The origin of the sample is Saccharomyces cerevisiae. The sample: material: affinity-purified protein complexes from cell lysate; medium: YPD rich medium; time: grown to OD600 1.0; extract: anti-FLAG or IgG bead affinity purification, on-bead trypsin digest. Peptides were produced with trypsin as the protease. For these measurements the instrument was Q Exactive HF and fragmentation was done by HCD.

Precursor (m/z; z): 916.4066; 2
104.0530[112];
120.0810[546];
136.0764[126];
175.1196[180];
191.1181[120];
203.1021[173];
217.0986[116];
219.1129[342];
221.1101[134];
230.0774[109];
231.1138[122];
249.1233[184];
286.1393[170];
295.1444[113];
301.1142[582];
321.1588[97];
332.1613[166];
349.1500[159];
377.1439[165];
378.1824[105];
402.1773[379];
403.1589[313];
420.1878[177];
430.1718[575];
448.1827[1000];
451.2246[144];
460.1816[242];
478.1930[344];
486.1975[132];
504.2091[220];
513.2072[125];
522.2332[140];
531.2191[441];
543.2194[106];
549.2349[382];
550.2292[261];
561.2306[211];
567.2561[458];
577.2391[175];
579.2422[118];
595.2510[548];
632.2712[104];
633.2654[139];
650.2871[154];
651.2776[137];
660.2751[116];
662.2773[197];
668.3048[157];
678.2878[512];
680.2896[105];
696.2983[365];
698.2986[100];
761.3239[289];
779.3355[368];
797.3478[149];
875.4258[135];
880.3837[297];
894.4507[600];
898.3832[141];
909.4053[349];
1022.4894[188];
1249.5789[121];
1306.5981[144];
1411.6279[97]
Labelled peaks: imm(M) = 104.0530 | imm(F) = 120.0810 | y1 = 175.1196 | b4-H2O = 403.1589 | y3 = 451.2246 | b5-H2O = 460.1816 | b5 = 478.1930 | y7 = 909.4053 | y8 = 1022.4894 | y10-H2O = 1249.5789 | y12 = 1411.6279
Peptide: STMTGSNMISNQEFER
How sure: 90%
Mods: none | Chemical formula: C73H118N22O29S2 | Calculated mass: 1830.7876 Da | Matched intensity: 17% | Cleavages seen: 6 of 15 | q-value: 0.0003 | Protein's organism: Saccharomyces cerevisiae